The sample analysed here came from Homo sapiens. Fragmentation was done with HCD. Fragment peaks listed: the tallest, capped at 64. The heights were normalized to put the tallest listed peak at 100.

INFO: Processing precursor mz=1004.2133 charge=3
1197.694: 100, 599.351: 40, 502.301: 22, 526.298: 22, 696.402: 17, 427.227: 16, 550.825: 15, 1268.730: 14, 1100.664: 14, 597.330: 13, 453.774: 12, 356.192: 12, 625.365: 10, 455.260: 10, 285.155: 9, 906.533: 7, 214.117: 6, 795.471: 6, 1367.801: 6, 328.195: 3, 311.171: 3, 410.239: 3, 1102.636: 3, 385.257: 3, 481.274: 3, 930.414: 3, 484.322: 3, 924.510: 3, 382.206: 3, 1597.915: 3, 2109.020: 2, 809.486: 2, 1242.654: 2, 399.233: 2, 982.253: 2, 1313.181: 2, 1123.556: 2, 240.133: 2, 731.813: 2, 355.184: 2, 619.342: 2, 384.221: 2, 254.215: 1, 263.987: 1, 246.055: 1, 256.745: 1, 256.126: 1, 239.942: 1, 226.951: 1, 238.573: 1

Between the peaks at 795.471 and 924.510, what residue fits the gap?
The residue mass of glutamate (E) is 129.043, which matches the gap of 129.039.

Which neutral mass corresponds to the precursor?
3009.618 Da, obtained as 3 × (m/z − 1.00728).

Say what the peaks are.
  385.257 y3
  484.322 y4
  809.486 y7
  906.533 y8
  453.774 y8++
  502.301 y9++
  550.825 y10++
  1197.694 y11
  599.351 y11++
  1268.730 y12
  1367.801 y13
  214.117 b3
  285.155 b4
  356.192 b5
  427.227 b6
  526.298 b7
  597.330 b8
  696.402 b9
  795.471 b10
  924.510 b11
  328.195 a5
  399.233 a6
  619.342 internal PPPVEV

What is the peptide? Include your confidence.
#1 AAAAAAVAVVESMVTATEVAPPPPPVEVPIR, probability 99%

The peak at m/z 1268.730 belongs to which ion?
m/z 1268.730, ion y12, the last 12 residues (APPPPPVEVPIR), charge 1+.

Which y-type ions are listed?
y3, y4, y7, y8, y9, y10, y11, y12 and y13.

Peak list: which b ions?
b3, b4, b5, b6, b7, b8, b9, b10 and b11.